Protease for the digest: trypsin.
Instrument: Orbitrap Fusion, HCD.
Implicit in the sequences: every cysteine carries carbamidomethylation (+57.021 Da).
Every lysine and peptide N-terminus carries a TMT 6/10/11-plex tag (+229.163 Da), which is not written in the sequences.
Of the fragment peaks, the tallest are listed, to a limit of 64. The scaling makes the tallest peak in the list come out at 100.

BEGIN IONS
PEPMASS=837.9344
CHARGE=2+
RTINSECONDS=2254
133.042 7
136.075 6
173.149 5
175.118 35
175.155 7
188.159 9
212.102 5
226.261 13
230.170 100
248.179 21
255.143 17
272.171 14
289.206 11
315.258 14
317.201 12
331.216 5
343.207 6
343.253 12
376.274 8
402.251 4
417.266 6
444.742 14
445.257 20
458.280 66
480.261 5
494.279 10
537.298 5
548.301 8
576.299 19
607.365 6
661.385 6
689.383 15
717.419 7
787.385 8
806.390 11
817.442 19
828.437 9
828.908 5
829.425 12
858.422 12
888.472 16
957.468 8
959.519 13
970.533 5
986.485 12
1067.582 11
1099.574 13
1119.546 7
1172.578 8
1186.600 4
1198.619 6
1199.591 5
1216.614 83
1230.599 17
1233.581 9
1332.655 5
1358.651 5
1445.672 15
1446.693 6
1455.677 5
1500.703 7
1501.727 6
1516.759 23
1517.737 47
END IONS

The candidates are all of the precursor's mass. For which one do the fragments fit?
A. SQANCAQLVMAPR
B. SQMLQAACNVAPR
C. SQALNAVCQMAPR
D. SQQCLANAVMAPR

Answer B: SQMLQAACNVAPR. Matched ions (b and y): 8 for A, 19 for B, 8 for C and 9 for D.

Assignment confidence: 99%
Matched peaks:
175.118,y1
272.171,y2
343.207,y3
787.385,y7
858.422,y8
986.485,y9
1099.574,y10
1230.599,y11
1358.651,y12
317.201,b1
445.257,b2
576.299,b3
689.383,b4
817.442,b5
888.472,b6
959.519,b7
1119.546,b8
1233.581,b9
1332.655,b10
255.143,y2-NH3
289.206,a1
417.266,a2
548.301,a3
661.385,a4
829.425,parent-NH3²⁺
133.042,immonium C(cam)
230.170,cleaved tag